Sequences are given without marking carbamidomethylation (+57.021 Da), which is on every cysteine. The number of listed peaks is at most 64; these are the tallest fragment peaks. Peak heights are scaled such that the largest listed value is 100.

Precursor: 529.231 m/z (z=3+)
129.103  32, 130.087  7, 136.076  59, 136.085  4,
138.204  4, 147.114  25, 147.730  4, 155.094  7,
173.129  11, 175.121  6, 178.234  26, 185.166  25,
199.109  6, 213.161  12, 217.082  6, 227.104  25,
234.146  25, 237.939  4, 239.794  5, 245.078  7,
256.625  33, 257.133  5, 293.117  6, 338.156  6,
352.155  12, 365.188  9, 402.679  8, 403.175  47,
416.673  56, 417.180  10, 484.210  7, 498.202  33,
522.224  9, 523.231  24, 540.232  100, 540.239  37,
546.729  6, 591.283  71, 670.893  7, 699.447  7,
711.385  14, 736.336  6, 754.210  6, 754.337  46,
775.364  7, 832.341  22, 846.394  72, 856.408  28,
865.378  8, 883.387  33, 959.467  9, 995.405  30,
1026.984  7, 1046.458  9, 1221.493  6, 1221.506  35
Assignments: 147.11: y1, 234.15: y2, 365.19: y3, 591.28: y5, 754.34: y6, 883.39: y7, 1046.46: y8, 403.18: b3, 540.23: b4, 352.16: b5 2+, 832.34: b6, 416.67: b6 2+, 995.41: b7, 498.20: b7 2+, 546.73: b8 2+, 1221.49: b9, 129.10: y1-H2O, 130.09: y1-NH3, 736.34: y6-H2O, 865.38: y7-H2O, 522.22: b4-H2O, 523.23: precursor-H2O 3+, 199.11: internal-PE-CO, 227.10: internal-PE, 136.08: Imm-Y
Peptide matches:
- RMN[Deamidated]HYEYPEMSK | 0.98
Chemical formula: C68H100N18O22S2 | Calculated monoisotopic mass: 1584.6701 Da | Matched intensity: 62% | Cleavages seen: 9 of 11 | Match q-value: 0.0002 | Measured neutral mass: 1584.671 Da | Residues the ladder does not order: R1-N3

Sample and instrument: The study covers Spodoptera frugiperda and Trichoplusia ni. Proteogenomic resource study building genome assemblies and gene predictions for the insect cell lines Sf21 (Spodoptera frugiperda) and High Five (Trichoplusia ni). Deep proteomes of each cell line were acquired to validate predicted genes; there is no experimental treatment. Cleavage enzyme: trypsin. Peaks come from MaxQuant's processed lists, in which most multiply charged fragments are given as 1+.